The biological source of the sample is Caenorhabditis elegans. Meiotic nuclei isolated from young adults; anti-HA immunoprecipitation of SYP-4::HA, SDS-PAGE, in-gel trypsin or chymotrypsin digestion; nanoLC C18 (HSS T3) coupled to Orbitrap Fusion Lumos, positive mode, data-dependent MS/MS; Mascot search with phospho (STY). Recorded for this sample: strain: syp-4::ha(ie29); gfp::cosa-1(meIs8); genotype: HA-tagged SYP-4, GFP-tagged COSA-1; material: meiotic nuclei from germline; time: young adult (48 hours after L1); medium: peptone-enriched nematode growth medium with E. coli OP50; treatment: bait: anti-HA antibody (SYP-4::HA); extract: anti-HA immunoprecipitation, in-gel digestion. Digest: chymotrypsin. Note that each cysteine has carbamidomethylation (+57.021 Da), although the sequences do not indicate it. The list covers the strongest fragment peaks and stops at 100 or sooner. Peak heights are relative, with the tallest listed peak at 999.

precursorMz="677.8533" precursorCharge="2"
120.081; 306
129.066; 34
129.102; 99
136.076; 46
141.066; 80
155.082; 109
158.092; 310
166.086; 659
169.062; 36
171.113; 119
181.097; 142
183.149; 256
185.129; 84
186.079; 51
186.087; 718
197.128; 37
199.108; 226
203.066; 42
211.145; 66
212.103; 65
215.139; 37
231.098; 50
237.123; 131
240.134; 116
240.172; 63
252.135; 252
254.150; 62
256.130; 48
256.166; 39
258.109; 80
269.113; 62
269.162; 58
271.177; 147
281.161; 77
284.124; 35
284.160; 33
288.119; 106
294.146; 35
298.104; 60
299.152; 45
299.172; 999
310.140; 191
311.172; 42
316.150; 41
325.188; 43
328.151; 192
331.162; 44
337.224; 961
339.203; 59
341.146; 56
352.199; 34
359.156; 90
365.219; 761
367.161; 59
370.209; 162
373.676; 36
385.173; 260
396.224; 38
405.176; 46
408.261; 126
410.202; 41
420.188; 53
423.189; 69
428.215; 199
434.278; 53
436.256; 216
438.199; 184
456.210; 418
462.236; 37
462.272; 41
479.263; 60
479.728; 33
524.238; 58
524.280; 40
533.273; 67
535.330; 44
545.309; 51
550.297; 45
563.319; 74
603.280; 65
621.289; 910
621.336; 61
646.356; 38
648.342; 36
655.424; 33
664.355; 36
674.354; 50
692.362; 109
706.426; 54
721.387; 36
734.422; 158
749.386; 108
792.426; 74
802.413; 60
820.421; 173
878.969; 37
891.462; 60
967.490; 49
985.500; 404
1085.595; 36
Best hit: NAIAPGPIPTEGAF 99%
Mass error: -0.6 ppm; Bonds covered: 11 of 13
Peak assignments:
mz,ion
120.08,Imm-F
129.07,int(GA)
155.08,int(PG)
158.09,a2
166.09,y1
169.06,b2-17
171.11,int(PT-28)
181.10,int(PT-18)
183.15,int(PI-28)
185.13,int(AI)
186.09,b2
199.11,int(PT)
211.15,int(PI)
231.10,int(TE)
237.12,y2
252.14,int(PGP)
256.17,int(AIA)
258.11,int(EGA)
271.18,a3
281.16,b3-18
288.12,int(TEG)
294.15,y3
299.17,b3
310.14,int(PTE-18)
328.15,int(PTE)
339.20,int(IAPG)
352.20,b4-18
359.16,int(TEGA)
365.22,int(PGPI)
370.21,b4
385.17,int(PTEG)
405.18,y4-18
423.19,y4
456.21,int(PTEGA)
462.27,int(PGPIP)
524.24,y5
524.28,b6
563.32,int(PGPIPT)
603.28,y6-18
621.29,y6
621.34,b7
706.43,a8
734.42,b8
967.49,y10-18
985.50,y10